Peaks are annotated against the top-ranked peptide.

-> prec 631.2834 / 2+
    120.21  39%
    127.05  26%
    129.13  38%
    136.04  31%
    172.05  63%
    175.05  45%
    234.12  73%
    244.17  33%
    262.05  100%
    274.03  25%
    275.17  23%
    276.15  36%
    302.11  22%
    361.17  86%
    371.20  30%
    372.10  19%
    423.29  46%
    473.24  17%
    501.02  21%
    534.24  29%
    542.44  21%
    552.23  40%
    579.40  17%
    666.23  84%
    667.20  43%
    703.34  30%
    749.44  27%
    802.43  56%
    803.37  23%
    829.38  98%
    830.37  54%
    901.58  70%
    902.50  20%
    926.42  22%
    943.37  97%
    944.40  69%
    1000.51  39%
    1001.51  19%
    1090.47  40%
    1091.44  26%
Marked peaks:
175.05 → y(1)
276.15 → y(2)
423.29 → y(3)
552.23 → y(4)
666.23 → y(5)
829.38 → y(6)
943.37 → y(7)
1090.47 → y(8)
172.05 → b(2)
534.24 → y(4)-H2O
926.42 → y(7)-NH3
302.11 → b(3)-NH3
120.21 → immonium F
136.04 → immonium Y
667.20 → y(5) isotope
830.37 → y(6) isotope
944.40 → y(7) isotope
1091.44 → y(8) isotope
Suggested sequence: GNFNYNEFTR
Conf.: 99%
Other possibilities: none in contention
Formula: C56H76N16O18 | Share of listed intensity explained: 52% | Bonds covered: 8 of 9 | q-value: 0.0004 | Observed mass: 1260.552 Da | Order taken from the database: G1-N2

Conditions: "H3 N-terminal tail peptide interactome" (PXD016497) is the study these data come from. The biological material was derived from Xenopus laevis. Proteins were subjected to digestion with trypsin. Instrument: Orbitrap Fusion (fragmentation by HCD). Fragment m/z values are accurate only to about 0.5.